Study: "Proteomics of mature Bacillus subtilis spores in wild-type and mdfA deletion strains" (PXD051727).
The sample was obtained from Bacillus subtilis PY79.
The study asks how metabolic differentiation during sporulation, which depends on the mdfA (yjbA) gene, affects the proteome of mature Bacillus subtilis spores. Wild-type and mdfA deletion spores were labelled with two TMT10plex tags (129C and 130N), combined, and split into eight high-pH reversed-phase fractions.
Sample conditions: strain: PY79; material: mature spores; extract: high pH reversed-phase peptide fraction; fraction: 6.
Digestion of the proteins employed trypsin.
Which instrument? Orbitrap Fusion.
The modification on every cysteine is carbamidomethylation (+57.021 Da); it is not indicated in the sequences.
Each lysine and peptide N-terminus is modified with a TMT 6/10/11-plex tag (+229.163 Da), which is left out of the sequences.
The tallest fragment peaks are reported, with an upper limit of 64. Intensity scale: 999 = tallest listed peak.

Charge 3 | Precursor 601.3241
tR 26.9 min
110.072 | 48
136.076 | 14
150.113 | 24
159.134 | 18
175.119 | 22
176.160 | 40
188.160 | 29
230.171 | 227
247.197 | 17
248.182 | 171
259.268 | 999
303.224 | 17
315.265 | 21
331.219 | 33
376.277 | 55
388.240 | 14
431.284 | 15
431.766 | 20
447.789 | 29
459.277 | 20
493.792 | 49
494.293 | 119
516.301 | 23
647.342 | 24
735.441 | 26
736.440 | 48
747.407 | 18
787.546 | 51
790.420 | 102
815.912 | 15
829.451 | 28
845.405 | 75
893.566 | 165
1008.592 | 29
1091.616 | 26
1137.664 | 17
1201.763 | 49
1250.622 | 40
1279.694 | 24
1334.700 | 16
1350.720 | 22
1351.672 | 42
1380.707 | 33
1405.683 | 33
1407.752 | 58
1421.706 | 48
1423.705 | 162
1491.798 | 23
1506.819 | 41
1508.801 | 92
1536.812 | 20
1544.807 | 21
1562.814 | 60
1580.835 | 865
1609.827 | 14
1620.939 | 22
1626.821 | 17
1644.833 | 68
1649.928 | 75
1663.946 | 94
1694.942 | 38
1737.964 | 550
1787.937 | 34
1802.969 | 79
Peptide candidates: {"TGAGMM[Oxidation]DCKK": "85%"}
Mods: oxidation on M6
Formula: C66[13C]12H135N16[15N]3O22S3
Precursor mass error: -0.0 ppm
Explained intensity: 15%
Cleavages seen: 8 of 9
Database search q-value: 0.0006
Protein: Elongation factor Ts (tsf, P80700)
Protein positions: 15-24
Precursor neutral mass: 1800.950 Da
Order not fixed by the main ion series: C8-K9
Peaks accounted for: y1 376.277; y3 893.566; y4 1008.592; b1 331.219; b2 388.240; b3 459.277; b4 516.301; b5 647.342; y7-CH4SO 1279.694; y9-CH4SO 1407.752; b7-CH4SO 845.405; a1 303.224; a3 431.284; tag ion 230.171